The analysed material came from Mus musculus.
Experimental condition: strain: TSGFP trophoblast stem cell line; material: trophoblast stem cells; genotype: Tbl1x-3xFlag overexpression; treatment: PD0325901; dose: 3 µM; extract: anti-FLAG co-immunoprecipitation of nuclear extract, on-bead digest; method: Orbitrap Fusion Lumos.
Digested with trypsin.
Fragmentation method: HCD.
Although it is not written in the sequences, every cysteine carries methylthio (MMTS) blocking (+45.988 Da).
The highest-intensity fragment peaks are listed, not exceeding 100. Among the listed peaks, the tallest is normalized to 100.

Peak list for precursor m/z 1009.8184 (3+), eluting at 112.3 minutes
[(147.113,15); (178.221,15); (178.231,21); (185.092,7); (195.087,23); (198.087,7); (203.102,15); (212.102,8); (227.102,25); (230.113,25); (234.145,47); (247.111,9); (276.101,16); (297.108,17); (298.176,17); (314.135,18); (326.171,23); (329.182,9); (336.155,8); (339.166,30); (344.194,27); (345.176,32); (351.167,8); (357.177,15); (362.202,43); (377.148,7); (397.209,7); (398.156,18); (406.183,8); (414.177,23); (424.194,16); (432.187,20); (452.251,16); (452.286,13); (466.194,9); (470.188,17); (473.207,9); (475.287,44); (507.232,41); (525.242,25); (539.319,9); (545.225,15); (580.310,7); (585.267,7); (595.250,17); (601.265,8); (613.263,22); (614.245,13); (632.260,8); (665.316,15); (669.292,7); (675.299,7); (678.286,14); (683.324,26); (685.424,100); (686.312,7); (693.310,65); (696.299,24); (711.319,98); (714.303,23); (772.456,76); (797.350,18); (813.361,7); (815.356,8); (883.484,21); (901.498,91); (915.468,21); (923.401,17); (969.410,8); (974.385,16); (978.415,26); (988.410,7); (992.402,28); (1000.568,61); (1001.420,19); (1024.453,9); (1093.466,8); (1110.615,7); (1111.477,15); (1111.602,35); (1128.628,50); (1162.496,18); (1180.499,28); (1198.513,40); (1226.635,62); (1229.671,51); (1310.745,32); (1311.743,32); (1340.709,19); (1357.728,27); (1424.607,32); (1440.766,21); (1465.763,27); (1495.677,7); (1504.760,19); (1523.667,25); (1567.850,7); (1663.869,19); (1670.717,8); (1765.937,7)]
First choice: GHTQTWPDTSSPEVM[Oxidation]QTQVESPLLQSK
Est. probability: 99%
Formula: C129H203N35O47S; Calculated monoisotopic mass: 3026.4291 Da; Precursor error: +1.4 ppm; Matched intensity: 68%; Bonds covered: 21 of 26; From protein: Serine/arginine repetitive matrix protein 2 (Srrm2, Q8BTI8); Taxon: Mus musculus; Observed mass: 3026.433 Da; Order not shown by the fragments: G1-H2, T3-Q4, P7-D8, P12-E13, P22-L23
Explained peaks: 147.113 y1+; 185.092 int(SP); 195.087 b2+; 212.102 int(TQ-H2O); 227.102 int(PE); 230.113 int(TQ); 234.145 y2+; 247.111 int(VM[Oxidation]); 276.101 int(M[Oxidation]Q); 298.176 int(SPL); 314.135 int(PDT); 326.171 int(PEV); 329.182 int(TQV); 339.166 int(QVE-H2O); 344.194 y3-H2O+; 345.176 y3-NH3+; 357.177 int(QVE); 362.202 y3+; 377.148 int(M[Oxidation]QT); 406.183 b4-H2O+; 424.194 b4+; 452.286 int(PLLQ); 473.207 int(PEVM[Oxidation]); 475.287 y4+; 507.232 b5-H2O+; 525.242 b5+; 539.319 int(PLLQS); 601.265 int(PEVM[Oxidation]Q); 683.324 a6+; 685.424 y6+; 693.310 b6-H2O+; 711.319 b6+; 772.456 y7+; 883.484 y8-H2O+; 901.498 y8+; 915.468 y16++; 923.401 b8+; 1000.568 y9+; 1024.453 b9+; 1093.466 b10-H2O+; 1110.615 y10-H2O+; 1111.477 b10+; 1111.602 y10-NH3+; 1128.628 y10+; 1180.499 b11-H2O+; 1198.513 b11+; 1229.671 y11+; 1340.709 y12-NH3+; 1357.728 y12+; 1424.607 b13+; 1440.766 y13-CH4SO+; 1495.677 a14+; 1504.760 y13+; 1523.667 b14+; 1670.717 b15+; 1765.937 y16-CH4SO+